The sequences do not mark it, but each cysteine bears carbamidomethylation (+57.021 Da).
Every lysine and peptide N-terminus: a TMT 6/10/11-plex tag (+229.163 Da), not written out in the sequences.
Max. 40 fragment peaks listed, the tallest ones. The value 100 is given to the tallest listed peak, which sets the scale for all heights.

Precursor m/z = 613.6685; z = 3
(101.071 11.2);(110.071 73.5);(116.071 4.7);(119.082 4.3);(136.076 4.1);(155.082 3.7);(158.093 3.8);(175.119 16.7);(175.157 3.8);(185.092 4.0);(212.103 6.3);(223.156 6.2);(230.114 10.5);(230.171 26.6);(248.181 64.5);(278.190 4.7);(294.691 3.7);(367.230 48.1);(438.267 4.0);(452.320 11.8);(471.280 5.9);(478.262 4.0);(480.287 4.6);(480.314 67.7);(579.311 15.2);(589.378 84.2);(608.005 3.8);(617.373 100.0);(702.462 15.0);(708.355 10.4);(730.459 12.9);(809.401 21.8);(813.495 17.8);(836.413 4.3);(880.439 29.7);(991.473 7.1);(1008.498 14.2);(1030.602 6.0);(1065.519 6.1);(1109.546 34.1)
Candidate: HIHITQATETTTTR - confident
Chemical formula: C75[13C]4H132N23[15N]O26
Matched intensity: 84%
Bond coverage: 11 of 13
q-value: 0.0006
Protein match: Clathrin interactor 1 (CLINT1, Q14677)
Protein's organism: Homo sapiens
Measured neutral mass: 1837.984 Da
Stretches of unproven order: none
Fragment ions: 101.071 [imm Q]; 110.071 [imm H]; 158.093 [y_1-NH3]; 175.119 [y_1]; 212.103 [internal-TQ-H2O]; 230.114 [internal-TQ]; 230.171 [cleaved tag]; 367.230 [b_1]; 452.320 [a_2]; 471.280 [b_6-H2O^2+]; 478.262 [y_4]; 480.287 [b_6^2+]; 480.314 [b_2]; 579.311 [y_5]; 589.378 [a_3]; 617.373 [b_3]; 702.462 [a_4]; 708.355 [y_6]; 730.459 [b_4]; 809.401 [y_7]; 813.495 [b_5-H2O]; 880.439 [y_8]; 991.473 [y_9-NH3]; 1008.498 [y_9]; 1030.602 [b_7]; 1109.546 [y_10]

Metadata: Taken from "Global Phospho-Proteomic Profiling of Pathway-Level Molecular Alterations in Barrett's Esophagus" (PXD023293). This sample is of Homo sapiens origin. Sample conditions: material: esophageal biopsy; multiplexed: Barrett's esophagus, paired adjacent normal and non-Barrett's control biopsies. Proteolysis: trypsin. Measured on Q Exactive HF-X. Fragments with a clear isotope pattern were recalculated as singly charged ions.